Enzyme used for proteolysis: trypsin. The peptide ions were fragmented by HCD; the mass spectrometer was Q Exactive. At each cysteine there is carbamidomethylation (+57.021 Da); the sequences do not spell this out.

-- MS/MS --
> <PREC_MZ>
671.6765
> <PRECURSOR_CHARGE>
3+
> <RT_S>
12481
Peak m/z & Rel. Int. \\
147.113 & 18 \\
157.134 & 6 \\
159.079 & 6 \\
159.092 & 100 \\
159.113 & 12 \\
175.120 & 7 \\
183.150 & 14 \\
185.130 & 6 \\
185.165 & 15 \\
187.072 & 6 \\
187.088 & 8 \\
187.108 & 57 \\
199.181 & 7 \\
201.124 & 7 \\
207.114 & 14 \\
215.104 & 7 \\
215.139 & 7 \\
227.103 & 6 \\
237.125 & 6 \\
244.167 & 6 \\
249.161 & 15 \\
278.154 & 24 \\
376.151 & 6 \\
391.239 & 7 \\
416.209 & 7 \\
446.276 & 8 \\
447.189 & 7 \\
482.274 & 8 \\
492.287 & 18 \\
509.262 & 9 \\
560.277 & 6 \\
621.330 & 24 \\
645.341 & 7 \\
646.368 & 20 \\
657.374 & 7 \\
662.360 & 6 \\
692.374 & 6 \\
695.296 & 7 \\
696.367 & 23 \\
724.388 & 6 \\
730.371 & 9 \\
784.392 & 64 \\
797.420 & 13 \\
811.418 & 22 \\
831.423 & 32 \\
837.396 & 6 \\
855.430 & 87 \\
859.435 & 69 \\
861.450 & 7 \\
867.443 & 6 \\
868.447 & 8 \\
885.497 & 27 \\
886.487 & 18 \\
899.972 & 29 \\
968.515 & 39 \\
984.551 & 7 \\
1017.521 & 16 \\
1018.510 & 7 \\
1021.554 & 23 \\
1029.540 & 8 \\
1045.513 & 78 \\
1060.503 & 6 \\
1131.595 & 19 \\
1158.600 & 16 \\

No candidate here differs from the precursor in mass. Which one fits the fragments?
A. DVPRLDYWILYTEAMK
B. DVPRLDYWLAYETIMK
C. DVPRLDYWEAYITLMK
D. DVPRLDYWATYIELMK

B
b and y ions matched to peaks: 11 for A, 15 for B, 11 for C and 10 for D.

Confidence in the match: 99%
Fragment annotation: y1 147.113 | y2 278.154 | y3 391.239 | y4 492.287 | y5 621.330 | y6 784.392 | y7 855.430 | y8 968.515 | y14 2+ 899.972 | b2 215.104 | b6 696.367 | b7 859.435 | b8 1045.513 | b9 1158.600 | b14 2+ 868.447 | a2 187.108 | a8 1017.521 | internal LA-CO 157.134 | internal LA 185.130 | internal TI 215.139 | internal PRLD 482.274 | internal PRLDY 645.341 | internal PRLDYW 831.423 | imm. W 159.092